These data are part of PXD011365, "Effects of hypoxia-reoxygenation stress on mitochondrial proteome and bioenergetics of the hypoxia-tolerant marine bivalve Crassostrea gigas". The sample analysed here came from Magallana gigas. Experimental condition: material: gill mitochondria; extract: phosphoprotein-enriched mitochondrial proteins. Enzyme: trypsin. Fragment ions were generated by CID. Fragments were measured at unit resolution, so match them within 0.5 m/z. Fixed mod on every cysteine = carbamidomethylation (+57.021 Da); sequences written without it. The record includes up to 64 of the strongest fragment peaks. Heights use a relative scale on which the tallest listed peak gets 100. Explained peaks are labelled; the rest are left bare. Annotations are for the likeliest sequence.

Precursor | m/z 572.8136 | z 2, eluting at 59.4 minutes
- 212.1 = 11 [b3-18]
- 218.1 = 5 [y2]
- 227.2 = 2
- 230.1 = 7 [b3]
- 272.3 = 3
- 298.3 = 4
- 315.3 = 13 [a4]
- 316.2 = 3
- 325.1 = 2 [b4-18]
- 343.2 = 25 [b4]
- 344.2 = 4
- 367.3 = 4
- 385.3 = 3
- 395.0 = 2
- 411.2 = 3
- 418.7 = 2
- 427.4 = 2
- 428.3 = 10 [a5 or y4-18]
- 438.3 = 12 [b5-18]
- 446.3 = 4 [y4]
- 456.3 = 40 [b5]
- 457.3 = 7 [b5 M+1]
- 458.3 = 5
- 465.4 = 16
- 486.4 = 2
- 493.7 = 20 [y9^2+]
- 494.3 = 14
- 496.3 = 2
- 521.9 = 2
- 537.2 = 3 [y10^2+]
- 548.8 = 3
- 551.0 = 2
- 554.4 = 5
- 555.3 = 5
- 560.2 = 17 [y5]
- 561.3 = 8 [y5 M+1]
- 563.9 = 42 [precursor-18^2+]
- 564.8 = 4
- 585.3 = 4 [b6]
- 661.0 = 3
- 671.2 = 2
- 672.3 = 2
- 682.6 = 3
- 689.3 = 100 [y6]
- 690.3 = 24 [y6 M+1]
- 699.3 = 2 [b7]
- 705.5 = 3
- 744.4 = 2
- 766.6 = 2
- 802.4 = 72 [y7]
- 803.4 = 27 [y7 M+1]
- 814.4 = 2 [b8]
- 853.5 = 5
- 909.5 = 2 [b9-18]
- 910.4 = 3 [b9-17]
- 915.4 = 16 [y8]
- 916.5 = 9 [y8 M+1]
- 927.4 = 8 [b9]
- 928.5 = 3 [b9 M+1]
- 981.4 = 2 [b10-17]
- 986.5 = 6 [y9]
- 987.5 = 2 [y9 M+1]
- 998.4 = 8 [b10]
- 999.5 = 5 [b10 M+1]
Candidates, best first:
- ASALIENDLAK (0.99)
Modifications: none | Monoisotopic mass: 1143.6136 Da | Mass error: -0.8 ppm | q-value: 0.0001 | Protein match: glutamate dehydrogenase [NAD(P)(+)] (CGI_10017227, K1QRQ2) | Location: 60-70 | Precursor neutral mass: 1143.613 Da | Residues the ladder does not order: none